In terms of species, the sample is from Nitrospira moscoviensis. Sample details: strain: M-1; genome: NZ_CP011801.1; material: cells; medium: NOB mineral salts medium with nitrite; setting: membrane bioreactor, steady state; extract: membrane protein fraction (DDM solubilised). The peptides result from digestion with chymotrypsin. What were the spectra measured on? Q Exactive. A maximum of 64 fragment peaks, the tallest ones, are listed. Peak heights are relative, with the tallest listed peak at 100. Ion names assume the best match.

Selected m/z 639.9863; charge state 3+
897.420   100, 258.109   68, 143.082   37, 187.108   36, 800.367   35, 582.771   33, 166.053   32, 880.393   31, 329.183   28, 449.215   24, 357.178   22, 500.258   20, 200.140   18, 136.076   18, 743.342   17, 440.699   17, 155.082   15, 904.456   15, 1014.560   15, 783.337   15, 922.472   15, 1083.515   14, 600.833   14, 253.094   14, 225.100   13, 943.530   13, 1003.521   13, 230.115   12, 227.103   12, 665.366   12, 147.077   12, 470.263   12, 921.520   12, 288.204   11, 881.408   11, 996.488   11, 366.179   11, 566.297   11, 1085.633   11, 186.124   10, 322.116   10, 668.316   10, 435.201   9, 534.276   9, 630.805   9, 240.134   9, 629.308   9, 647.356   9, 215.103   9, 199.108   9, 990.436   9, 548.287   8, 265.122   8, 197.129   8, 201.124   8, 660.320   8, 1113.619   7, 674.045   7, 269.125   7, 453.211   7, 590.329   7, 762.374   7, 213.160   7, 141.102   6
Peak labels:
| m/z | ion |
|---|---|
| 230.115 | y2 |
| 500.258 | y4 |
| 629.308 | y5 |
| 743.342 | y6 |
| 800.367 | y7 |
| 897.420 | y8 |
| 449.215 | y8^2+ |
| 996.488 | y9 |
| 1083.515 | y10 |
| 143.082 | b2 |
| 258.109 | b3 |
| 357.178 | b4 |
| 470.263 | b5 |
| 922.472 | b9 |
| 783.337 | y7-NH3 |
| 880.393 | y8-NH3 |
| 440.699 | y8-NH3^2+ |
| 904.456 | b9-H2O |
| 1003.521 | b10-H2O |
| 329.183 | a4 |
| 155.082 | internal PG |
| 187.108 | internal SV |
| 197.129 | internal VP |
| 213.160 | internal VI |
| 215.103 | internal DV |
| 225.100 | internal HS |
| 253.094 | internal DH |
| 269.125 | internal PGN |
| 366.179 | internal IDH |
| 453.211 | internal IDHS |
| 668.316 | internal PGNENR |
Candidate: AADVIIDHSVPGNENRPN
ID confidence: confident, 99%
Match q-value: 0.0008; Protein: Plastocyanin-like domain-containing protein (NITMOv2_3660, A0A0K2GHG0); Stretches of unproven order: I6-H8, N15-R16, P17-N18